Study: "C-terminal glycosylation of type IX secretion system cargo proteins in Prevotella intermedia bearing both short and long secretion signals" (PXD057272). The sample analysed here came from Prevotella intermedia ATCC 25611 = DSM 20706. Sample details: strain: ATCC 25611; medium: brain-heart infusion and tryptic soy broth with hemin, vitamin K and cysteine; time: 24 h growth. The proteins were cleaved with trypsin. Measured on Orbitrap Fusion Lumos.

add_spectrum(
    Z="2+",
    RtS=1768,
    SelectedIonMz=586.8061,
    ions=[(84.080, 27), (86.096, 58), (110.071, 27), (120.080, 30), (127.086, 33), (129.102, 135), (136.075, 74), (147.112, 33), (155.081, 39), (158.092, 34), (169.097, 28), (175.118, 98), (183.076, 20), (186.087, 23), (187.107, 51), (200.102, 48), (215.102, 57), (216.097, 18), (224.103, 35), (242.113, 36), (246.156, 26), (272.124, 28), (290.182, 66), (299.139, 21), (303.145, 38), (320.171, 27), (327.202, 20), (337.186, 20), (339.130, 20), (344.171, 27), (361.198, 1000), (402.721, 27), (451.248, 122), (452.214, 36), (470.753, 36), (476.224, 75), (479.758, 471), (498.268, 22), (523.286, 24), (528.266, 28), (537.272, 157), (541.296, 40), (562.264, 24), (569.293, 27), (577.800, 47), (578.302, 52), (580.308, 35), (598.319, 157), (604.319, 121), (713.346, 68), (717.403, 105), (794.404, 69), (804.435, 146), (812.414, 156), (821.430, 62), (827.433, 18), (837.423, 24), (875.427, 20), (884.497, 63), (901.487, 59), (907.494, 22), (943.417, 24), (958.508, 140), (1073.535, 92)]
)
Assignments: 84.080 is imm(K-17); 86.096 is imm(L/I); 127.086 is internal GP-28; 155.081 is internal GP; 158.092 is y1-17; 175.118 is y1; 187.107 is a2; 215.102 is b2; 224.103 is internal GPS-18; 242.113 is internal GPS; 272.124 is b3; 344.171 is y2-17; 361.198 is y2; 402.721 is y6^2+; 451.248 is y7^2+; 470.753 is y8-18^2+; 476.224 is y3; 479.758 is y8^2+; 528.266 is y9-18^2+; 537.272 is y9^2+; 541.296 is a6; 569.293 is b6; 577.800 is prec-18^2+; 578.302 is prec-18^2+ isotope; 604.319 is y4; 717.403 is y5; 794.404 is b8-18; 804.435 is y6; 812.414 is b8; 901.487 is y7; 958.508 is y8; 1073.535 is y9
Proposed peptide: VDGPSLKDWR, very high, 99%
Mods: none
Formula: C52H81N15O16
Residues the ladder does not order: none